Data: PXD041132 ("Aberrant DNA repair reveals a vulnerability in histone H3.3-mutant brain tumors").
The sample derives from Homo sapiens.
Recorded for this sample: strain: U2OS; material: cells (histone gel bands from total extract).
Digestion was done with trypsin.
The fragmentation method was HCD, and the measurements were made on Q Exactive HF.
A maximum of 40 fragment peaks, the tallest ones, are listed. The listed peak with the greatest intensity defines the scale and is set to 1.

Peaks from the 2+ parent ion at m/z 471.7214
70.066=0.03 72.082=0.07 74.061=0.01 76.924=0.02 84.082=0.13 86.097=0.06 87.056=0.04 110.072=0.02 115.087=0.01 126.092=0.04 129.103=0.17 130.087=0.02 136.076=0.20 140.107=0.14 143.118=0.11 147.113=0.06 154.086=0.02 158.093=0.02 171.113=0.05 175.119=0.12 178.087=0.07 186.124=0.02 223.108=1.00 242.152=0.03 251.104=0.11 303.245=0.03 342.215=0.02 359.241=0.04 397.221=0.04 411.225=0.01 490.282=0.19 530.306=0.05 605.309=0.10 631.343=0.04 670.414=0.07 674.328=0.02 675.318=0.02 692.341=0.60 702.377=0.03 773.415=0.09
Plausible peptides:
#1 SYSDMK[Propionyl]R | 90%
PTMs: propionylation on K6
Chemical formula: C39H63N11O14S
Calculated monoisotopic mass: 941.4277 Da
Mass error: +0.6 ppm
Share of listed intensity explained: 62%
Observed mass: 941.428 Da
Annotation: {"y1": 175.119, "y2": 359.241, "y3": 490.282, "y4": 605.309, "y5": 692.341, "b2": 251.104, "y1-NH3": 158.093, "y2-NH3": 342.215, "y5-H2O": 674.328, "y5-NH3": 675.318, "a2": 223.108, "imm Y": 136.076}